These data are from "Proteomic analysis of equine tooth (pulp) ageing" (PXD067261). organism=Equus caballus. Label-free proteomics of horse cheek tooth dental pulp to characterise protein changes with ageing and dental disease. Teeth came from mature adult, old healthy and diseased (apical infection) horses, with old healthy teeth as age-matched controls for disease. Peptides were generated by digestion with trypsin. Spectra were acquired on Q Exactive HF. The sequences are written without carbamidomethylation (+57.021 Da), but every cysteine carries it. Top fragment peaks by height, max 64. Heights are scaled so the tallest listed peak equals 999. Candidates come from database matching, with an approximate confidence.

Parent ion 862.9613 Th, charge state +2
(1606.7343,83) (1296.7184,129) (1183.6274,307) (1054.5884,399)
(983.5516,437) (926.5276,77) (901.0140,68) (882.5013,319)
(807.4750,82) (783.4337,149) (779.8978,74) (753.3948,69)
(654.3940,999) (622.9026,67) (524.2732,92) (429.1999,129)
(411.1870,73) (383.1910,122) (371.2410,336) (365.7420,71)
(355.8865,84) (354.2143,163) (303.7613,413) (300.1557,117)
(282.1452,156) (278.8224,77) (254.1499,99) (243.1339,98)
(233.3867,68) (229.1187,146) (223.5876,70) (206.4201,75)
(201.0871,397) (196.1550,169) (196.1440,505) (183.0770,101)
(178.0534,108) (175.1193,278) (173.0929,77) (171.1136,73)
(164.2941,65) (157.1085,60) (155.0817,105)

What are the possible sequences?
EAVELEATVEPSVPVR - 99%

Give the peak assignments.
157.11 = y1-H2O | 171.11 = int. AV | 173.09 = a2 | 175.12 = y1 | 183.08 = b2-H2O | 201.09 = b2 | 229.12 = int. VE | 243.13 = int. EL | 282.15 = b3-H2O | 300.16 = b3 | 354.21 = y3-NH3 | 371.24 = y3 | 411.19 = b4-H2O | 429.20 = b4 | 524.27 = b5-H2O | 654.39 = y6 | 783.43 = y7 | 882.50 = y8 | 983.55 = y9 | 1054.59 = y10 | 1183.63 = y11 | 1296.72 = y12

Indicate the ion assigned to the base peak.
For m/z 654.3940, the assignment is y6: the last 6 residues (PSVPVR), charge 1+.

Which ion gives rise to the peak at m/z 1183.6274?
The signal at m/z 1183.6274 corresponds to y11, namely the last 11 residues (EATVEPSVPVR), charge 1+.

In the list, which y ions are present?
y1, y3, y6, y7, y8, y9, y10, y11 and y12.

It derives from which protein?
Anion exchange protein (SLC4A1, Q2Z1P9), residues 265 to 280.